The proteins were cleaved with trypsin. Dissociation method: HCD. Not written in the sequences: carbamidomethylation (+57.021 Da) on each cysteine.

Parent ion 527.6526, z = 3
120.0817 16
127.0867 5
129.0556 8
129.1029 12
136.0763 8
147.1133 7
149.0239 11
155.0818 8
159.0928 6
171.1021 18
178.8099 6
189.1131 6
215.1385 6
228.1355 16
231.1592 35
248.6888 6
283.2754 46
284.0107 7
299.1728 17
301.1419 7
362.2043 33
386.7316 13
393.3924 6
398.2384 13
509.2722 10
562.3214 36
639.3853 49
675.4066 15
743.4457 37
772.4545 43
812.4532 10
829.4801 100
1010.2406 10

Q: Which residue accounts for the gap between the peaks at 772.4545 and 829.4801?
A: With a residue mass of 57.0215, glycine (G) matches the gap of 57.0256.

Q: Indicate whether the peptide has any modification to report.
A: Nope.

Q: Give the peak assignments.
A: 147.1133 is y1 +K; 362.2043 is y3 +TN; 562.3214 is y5 +SI; 675.4066 is y6 +L; 772.4545 is y7 +P; 386.7316 is y7^2+; 829.4801 is y8 +G; 228.1355 is b2 +VQ; 398.2384 is b4 +VA; 639.3853 is b6 +QI; 129.1029 is y1-18; 812.4532 is y8-17; 509.2722 is b5-17; 127.0867 is internal GP-28; 155.0818 is internal GP; 215.1385 is internal IT; 299.1728 is internal QVA

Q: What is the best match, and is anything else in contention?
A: VQVAQILGPLSITNK (98%)

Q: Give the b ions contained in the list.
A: b2, b4 and b6.

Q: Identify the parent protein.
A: Ubiquitin-associated domain-containing protein 2 (UBAC2, Q8NBM4), residues 148 to 162.

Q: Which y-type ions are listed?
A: y1, y3, y5, y6, y7 and y8.

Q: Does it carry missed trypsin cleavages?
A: Zero missed sites.